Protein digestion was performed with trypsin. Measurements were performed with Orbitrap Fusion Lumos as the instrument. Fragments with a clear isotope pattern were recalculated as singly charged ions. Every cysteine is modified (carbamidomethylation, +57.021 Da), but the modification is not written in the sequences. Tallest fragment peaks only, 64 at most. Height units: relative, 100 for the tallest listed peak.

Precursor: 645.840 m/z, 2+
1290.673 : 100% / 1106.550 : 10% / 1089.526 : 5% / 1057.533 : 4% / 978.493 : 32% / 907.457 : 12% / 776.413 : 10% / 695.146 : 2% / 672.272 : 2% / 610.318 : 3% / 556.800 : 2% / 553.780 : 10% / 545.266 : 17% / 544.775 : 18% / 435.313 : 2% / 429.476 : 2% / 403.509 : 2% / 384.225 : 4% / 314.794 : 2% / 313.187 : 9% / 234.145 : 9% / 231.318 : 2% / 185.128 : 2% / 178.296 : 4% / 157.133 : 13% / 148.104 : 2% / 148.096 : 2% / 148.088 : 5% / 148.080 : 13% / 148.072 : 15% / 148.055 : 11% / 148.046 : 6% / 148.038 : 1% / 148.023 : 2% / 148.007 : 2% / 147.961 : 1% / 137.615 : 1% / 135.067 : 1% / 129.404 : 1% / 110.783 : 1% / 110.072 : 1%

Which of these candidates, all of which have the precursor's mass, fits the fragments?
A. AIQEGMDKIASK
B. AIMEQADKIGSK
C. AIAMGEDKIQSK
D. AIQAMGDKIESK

AIQAMGDKIESK, labeled D. Matching b and y ions: 8 for A, 6 for B, 6 for C and 11 for D.

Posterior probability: 0.99
Labelled peaks: prec = 1290.673; y9 = 978.493; y10-18^2 = 544.775; y10-17^2 = 545.266; a2 = 157.133; y8 = 907.457; y10^2 = 553.780; y10 = 1106.550; y7 = 776.413; y2 = 234.145; b3 = 313.187; y10-17 = 1089.526; b4 = 384.225; b10 = 1057.533; y11^2 = 610.318; b2 = 185.128